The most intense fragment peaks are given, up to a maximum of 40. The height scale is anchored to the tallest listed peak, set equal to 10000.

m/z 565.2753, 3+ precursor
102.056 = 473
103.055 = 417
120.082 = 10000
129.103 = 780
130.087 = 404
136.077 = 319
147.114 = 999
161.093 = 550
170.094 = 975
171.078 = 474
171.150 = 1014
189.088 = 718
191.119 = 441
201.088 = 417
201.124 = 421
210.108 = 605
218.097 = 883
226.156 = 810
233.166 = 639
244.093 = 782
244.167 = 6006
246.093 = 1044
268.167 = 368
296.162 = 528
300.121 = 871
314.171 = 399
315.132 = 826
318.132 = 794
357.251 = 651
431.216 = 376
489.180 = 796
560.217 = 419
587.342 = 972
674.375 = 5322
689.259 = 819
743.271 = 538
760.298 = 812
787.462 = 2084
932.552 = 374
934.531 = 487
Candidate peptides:
  NMNEAEAFLSTELPK, probability 99%
Mods: none
Error: +0.7 ppm
Explained intensity: 87%
Bonds covered: 11 of 14
Residues the ladder does not order: N1-M2, N3-E4, T11-E12
Interpreted peaks: 102.056 (immonium E) | 120.082 (immonium F) | 129.103 (y1-H2O) | 130.087 (y1-NH3) | 147.114 (y1) | 161.093 (internal ST-CO) | 171.078 (internal ST-H2O) | 189.088 (internal ST) | 201.088 (internal EA) | 201.124 (internal LS) | 218.097 (a2) | 226.156 (y2-H2O) | 244.093 (internal NE) | 244.167 (y2) | 246.093 (b2) | 300.121 (internal STE-H2O) | 315.132 (internal NEA) | 318.132 (internal STE) | 357.251 (y3) | 431.216 (internal LSTE) | 489.180 (b4) | 560.217 (b5) | 587.342 (y5) | 674.375 (y6) | 689.259 (b6) | 743.271 (b7-NH3) | 760.298 (b7) | 787.462 (y7) | 934.531 (y8)

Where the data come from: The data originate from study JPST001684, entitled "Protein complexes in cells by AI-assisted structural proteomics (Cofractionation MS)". The sample was taken from Bacillus subtilis subsp. subtilis str. 168. B. subtilis 168 cells crosslinked in cell with DSSO or untreated, lysed, native size-exclusion co-fractionation, trypsin digestion, C18 cleanup; label-free LC-MS/MS on Q Exactive HF with Ultimate 3000, 90 min gradient; MaxQuant peak lists. The peptides come from proteins digested with trypsin.